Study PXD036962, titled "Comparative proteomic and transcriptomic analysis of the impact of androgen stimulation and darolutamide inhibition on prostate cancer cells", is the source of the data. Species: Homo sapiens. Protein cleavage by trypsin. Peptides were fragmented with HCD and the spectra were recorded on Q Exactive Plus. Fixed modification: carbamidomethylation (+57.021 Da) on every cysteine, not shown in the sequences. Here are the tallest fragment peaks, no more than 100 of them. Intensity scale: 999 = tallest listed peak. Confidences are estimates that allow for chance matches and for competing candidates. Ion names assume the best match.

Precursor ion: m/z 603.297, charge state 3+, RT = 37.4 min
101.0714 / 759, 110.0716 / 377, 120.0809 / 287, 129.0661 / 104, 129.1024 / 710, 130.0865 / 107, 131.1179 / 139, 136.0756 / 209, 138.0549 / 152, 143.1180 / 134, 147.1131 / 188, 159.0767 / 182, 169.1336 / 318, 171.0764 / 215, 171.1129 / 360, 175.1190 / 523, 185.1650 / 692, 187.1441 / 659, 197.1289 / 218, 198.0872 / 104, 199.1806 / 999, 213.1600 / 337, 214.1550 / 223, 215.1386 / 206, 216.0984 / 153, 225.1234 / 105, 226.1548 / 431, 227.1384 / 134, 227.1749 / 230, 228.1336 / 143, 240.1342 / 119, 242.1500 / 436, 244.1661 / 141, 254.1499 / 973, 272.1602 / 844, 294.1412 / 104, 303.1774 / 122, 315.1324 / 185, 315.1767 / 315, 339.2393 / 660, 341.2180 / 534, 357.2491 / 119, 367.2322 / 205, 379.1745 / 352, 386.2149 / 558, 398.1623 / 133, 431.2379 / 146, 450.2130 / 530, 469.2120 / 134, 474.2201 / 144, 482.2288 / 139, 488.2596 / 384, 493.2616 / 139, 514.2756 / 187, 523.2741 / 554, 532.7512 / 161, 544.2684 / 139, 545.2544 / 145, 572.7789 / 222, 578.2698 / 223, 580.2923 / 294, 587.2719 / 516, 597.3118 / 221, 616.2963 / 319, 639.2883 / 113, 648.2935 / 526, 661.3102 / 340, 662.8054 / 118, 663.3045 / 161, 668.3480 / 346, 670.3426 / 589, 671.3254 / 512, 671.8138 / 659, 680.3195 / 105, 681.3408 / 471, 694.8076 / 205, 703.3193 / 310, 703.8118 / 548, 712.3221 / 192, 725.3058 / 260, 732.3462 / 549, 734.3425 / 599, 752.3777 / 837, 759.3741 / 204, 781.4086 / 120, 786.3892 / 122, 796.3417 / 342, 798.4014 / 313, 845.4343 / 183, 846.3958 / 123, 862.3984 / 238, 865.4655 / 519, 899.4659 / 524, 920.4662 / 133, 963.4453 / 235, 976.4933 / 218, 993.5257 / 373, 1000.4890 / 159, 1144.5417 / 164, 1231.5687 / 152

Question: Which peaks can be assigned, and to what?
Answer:
175.1190	y1
379.1745	y3
450.2130	y4
587.2719	y5
294.1412	y5++
734.3425	y6
862.3984	y7
963.4453	y8
482.2288	y8++
532.7512	y9++
648.2935	y12++
712.3221	y13++
171.1129	b2
272.1602	b3
845.4343	b9
315.1767	y3-CH4SO
386.2149	y4-CH4SO
523.2741	y5-CH4SO
670.3426	y6-CH4SO
798.4014	y7-CH4SO
1000.4890	y9-CH4SO
1144.5417	y11-CH4SO
616.2963	y12-CH4SO++
639.2883	y12-H2O++
680.3195	y13-CH4SO++
703.3193	y13-H2O++
703.8118	y13-NH3++
254.1499	b3-H2O
367.2322	b4-H2O
671.3254	b13-NH3++
143.1180	a2
244.1661	a3
101.0714	Imm-Q
110.0716	Imm-H
120.0809	Imm-F

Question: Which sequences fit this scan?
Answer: LGTIQSGSTTQFHAGM[Oxidation]R
Match confidence: 0.99

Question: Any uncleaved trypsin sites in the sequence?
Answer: None.

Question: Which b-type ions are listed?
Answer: b2, b3 and b9.

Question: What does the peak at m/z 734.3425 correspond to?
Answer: The ion observed at m/z 734.3425 is y6. It represents the last 6 residues (FHAGMR), charge 1+.

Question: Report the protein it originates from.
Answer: A-kinase anchor protein 9 (AKAP9, Q99996), residues 3890 to 3906.